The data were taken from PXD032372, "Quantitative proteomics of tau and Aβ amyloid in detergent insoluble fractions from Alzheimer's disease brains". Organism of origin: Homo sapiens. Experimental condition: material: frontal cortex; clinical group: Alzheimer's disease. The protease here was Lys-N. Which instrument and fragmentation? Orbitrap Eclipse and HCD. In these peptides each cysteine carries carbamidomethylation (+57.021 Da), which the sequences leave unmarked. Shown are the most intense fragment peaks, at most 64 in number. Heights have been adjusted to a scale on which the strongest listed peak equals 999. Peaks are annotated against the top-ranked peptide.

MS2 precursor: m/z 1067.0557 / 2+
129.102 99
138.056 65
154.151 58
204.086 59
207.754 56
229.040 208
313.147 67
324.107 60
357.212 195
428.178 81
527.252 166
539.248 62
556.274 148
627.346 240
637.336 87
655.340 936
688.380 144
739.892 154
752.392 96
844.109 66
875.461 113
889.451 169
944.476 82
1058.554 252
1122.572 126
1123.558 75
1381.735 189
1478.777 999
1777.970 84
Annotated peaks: 357.212 [y3 +PQL] | 688.380 [y6 +PPH] | 1381.735 [y15] | 1478.777 [y16 +P] | 739.892 [y16++] | 556.274 [b5] | 655.340 [b6 +V] | 752.392 [b7 +P] | 539.248 [b5-NH3] | 637.336 [b6-H2O] | 627.346 [a6] | 1058.554 [precursor-NH3++] | 428.178 [int. PSQD]
Top candidate: KPSQDVPPPATAAAGGPPHPQL
ID confidence: 0.90
Could also be: none found
Modifications: none | Formula: C95H149N27O29 | Calculated monoisotopic mass: 2132.1015 Da | Bond coverage: 5 of 21 | Protein match: Synapsin-1 (SYN1, P17600) | Location: 639-660 | Taxon: Homo sapiens | Order not fixed by the main ion series: K1-D5, P8-G16, P17-H19, P20-L22